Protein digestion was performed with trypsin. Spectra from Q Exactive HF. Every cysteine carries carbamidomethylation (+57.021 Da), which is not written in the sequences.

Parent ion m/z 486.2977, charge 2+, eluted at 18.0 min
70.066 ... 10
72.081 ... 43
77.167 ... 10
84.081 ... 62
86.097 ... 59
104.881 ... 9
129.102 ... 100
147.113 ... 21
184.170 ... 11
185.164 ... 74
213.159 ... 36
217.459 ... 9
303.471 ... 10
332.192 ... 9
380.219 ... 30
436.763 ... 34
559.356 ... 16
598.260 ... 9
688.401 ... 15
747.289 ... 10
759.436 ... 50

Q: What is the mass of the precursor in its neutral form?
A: 970.581 Da, calculated as (m/z − 1.00728) × 2.

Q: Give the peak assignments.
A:
ion	m/z
y1 +K	147.113
y3 +NA	332.192
y5 +KV	559.356
y6 +E	688.401
y7 +A	759.436
y7 2+	380.219
y8 2+ +L	436.763
b2 +VL	213.159
y1-H2O	129.102
a2	185.164
immonium V	72.081
immonium K-NH3	84.081
immonium L/I	86.097

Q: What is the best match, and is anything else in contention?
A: VLAEKVNAK (prob. 99%)